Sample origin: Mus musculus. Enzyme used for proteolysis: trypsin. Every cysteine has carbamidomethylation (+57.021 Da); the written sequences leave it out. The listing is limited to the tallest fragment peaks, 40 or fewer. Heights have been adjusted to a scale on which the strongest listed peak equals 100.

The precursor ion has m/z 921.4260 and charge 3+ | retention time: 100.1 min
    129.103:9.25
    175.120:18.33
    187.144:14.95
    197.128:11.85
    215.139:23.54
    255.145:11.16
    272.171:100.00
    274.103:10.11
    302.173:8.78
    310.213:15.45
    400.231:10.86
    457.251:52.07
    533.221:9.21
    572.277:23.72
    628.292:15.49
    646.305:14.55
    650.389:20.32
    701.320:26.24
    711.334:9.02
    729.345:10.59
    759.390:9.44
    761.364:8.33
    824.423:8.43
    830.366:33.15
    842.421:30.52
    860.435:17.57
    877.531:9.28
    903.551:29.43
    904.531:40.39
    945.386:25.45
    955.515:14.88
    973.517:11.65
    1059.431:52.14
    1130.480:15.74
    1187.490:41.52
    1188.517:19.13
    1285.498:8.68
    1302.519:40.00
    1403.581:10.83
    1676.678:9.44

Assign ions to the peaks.
y1 at 175.120, y2 at 272.171, y3 at 400.231, y4 at 457.251, y5 at 572.277, y6 at 701.320, y7 at 830.366, y8 at 945.386, y9 at 1059.431, y10 at 1130.480, y11 at 1187.490, y12 at 1302.519, y13 at 1403.581, y16 at 1676.678, b2 at 215.139, b8 at 761.364, b9 at 860.435, b10 at 973.517, y2-NH3 at 255.145, y12-NH3 at 1285.498, b2-H2O at 197.128, b3-H2O at 310.213, b9-H2O at 842.421, b10-H2O at 955.515, a2 at 187.144, GDT internal at 274.103, TLS internal at 302.173

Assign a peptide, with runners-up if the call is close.
LTLSGSDSVILGDTTN(deam)GANDEEDGQPR [99%]